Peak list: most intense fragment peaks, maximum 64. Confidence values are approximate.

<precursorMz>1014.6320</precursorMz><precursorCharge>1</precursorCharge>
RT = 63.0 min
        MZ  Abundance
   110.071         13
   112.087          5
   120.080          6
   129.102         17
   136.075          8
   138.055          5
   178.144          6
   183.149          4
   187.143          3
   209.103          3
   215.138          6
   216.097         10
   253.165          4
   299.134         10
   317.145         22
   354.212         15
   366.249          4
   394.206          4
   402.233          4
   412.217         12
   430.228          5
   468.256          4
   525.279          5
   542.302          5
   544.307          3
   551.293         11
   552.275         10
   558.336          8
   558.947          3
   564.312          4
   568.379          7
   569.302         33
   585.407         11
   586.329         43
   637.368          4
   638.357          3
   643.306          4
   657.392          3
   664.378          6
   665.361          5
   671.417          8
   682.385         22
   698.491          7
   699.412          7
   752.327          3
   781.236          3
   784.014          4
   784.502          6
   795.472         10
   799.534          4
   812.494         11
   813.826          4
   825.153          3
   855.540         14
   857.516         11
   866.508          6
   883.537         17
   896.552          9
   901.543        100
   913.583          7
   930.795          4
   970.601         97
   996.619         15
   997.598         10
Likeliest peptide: TNTLRILAL (firm)
Modified residues: none | Formula: C45H83N13O13 | Matched intensity: 44% | Bonds covered: 8 of 8 | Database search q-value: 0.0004 | Species: Homo sapiens
Assigned peaks:
y5	585.41
y6	698.49
y7	799.53
y8	913.58
b2	216.10
b3	317.15
b4	430.23
b5	586.33
b6	699.41
b7	812.49
b8	883.54
y5-NH3	568.38
y8-NH3	896.55
b4-H2O	412.22
b5-NH3	569.30
b6-NH3	682.39
b7-NH3	795.47
b8-NH3	866.51
a4	402.23
a5	558.34
a6	671.42
a7	784.50
a8	855.54
parent-H2O	996.62
parent-NH3	997.60
imm(R-NH3)	112.09

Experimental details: Organism(s): Homo sapiens. Sample conditions: strain: C8166; material: T cell line cells; treatment: uninfected; extract: HLA class I-bound peptides (W6/32 immunoprecipitation). No protease step here; the peptides were measured undigested. Instrument for these spectra: Orbitrap Fusion Lumos.